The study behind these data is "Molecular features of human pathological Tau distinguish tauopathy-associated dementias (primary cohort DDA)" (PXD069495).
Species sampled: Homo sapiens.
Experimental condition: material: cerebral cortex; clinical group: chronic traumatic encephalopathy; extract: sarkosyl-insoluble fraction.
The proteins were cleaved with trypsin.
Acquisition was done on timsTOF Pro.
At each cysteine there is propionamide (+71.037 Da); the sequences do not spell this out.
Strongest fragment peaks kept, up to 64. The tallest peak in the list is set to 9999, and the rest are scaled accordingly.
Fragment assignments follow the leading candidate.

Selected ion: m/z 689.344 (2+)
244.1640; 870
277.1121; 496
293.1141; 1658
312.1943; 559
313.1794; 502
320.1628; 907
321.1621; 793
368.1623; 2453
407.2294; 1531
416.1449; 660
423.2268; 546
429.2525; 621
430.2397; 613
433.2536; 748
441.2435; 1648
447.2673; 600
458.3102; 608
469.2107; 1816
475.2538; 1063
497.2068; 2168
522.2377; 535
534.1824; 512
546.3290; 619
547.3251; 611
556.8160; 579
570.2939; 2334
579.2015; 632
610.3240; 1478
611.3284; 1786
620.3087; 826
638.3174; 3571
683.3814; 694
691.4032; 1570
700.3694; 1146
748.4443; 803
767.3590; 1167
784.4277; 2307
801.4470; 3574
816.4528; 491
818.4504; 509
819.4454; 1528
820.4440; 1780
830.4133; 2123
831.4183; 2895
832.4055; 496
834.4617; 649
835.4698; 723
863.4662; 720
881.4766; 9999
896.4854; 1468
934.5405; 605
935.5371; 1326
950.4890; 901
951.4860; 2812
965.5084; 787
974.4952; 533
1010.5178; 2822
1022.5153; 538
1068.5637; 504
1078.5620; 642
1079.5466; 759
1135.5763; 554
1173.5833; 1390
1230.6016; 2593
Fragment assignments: 244.1640 (y2), 407.2294 (y3), 570.2939 (y4), 683.3814 (y5), 784.4277 (y6), 881.4766 (y7), 441.2435 (y7++), 1010.5178 (y8), 1173.5833 (y9), 1230.6016 (y10), 368.1623 (b3), 497.2068 (b4), 863.4662 (y7-H2O), 469.2107 (a4), 312.1943 (int PTI), 475.2538 (int PTIY), 638.3174 (int PTIYY)
Peptide call: FGYEPTIYYPK
Confidence: high
Could also be: none close
Chemical formula: C69H92N12O18; Calculated mass: 1376.6653 Da; Intensity explained: 45%; Bonds covered: 9 of 10; Measured neutral mass: 1376.673 Da; Peptide ends: one end was not made by the enzyme